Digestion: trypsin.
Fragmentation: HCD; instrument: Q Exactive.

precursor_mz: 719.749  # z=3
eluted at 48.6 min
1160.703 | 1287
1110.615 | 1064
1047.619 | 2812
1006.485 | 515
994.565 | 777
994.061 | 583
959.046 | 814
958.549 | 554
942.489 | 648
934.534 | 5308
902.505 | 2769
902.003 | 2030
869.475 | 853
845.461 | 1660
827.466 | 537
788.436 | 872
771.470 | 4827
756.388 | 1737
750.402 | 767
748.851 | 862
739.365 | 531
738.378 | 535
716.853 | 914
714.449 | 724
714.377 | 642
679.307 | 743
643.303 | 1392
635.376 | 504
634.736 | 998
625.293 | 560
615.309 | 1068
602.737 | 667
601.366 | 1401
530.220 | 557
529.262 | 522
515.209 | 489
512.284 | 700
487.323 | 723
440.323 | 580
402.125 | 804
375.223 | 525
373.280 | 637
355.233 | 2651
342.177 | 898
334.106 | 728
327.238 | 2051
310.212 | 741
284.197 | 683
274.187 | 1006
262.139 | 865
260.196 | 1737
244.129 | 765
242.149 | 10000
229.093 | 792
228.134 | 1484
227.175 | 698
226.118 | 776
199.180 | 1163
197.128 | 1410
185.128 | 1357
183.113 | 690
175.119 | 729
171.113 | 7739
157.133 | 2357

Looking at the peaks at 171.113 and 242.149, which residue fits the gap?
Between the peaks lies a gap of 71.036, matching alanine (A), for which the residue mass is 71.037.

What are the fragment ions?
260.196 is y2 +LK; 373.280 is y3 +L; 487.323 is y4 +N; 601.366 is y5 +N; 714.449 is y6 +L; 771.470 is y7 +G; 934.534 is y8 +Y; 1047.619 is y9 +L; 1160.703 is y10 +L; 788.436 is y14 2+; 845.461 is y15 2+ +N; 902.003 is y16 2+ +L; 958.549 is y17 2+ +I; 994.061 is y18 2+ +A; 171.113 is b2 +GL; 242.149 is b3 +A; 355.233 is b4 +I; 1110.615 is b11; 327.238 is a4; 157.133 is internal LA-CO; 185.128 is internal LA; 199.180 is internal IL-CO; 227.175 is internal IL; 228.134 is internal LN; 229.093 is internal NN; 244.129 is internal DK; 342.177 is internal LNN; 402.125 is internal NGDD; 902.505 is y16 2+ isotope; 959.046 is y17 2+ isotope; 994.565 is y18 2+ isotope

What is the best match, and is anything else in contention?
- GLAILNGDDKLLYGLNNLLK: 0.99

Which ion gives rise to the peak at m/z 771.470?
Peak at m/z 771.470, assigned y7: the last 7 residues (GLNNLLK), charge 1+.

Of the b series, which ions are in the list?
b2, b3, b4 and b11.